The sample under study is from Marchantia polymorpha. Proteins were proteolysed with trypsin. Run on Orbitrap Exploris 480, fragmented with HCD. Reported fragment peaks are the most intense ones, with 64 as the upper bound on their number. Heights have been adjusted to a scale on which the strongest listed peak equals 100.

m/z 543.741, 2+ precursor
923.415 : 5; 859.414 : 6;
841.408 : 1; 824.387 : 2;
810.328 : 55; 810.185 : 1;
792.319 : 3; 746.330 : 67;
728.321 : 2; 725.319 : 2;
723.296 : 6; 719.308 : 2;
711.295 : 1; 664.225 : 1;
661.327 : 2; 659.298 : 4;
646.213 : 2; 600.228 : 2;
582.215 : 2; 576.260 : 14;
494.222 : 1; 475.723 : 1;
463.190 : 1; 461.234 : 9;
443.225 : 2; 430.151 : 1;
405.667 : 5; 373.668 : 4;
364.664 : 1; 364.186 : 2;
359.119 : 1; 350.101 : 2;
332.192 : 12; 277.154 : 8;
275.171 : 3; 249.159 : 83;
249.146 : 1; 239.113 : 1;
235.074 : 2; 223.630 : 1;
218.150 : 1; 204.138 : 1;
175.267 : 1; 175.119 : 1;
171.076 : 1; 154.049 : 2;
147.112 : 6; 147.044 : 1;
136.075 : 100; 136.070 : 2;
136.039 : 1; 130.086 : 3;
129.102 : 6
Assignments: y1 +K 147.112, y2 +A 218.150, y3 +G 275.171, y4 +G 332.192, y5 +E 461.234, y6 +D 576.260, y7 +M(+15.99) 723.296, y8 +S 810.328, y8^2 405.667, y9 +I 923.415, b2 +YI 277.154, b3 +S 364.186, y1-H2O 129.102, y1-NH3 130.086, y5-H2O 443.225, y7-CH4SO 659.298, y8-CH4SO 746.330, y8-H2O 792.319, y8-CH4SO^2 373.668, y9-CH4SO 859.414, a2 249.159, SM(+15.99) internal 235.074, SM(+15.99)D internal 350.101, DEGG internal 359.119, imm. Y 136.075
Putative peptide: YISM(+15.99)DEGGAK (prob. 0.99)
Modifications: oxidation on M4
Calculated mass: 1085.4699 Da
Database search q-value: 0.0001
Protein match: COR domain-containing protein (Mp_1g27080, A0AAF6AUR5)
Taxon: Marchantia polymorpha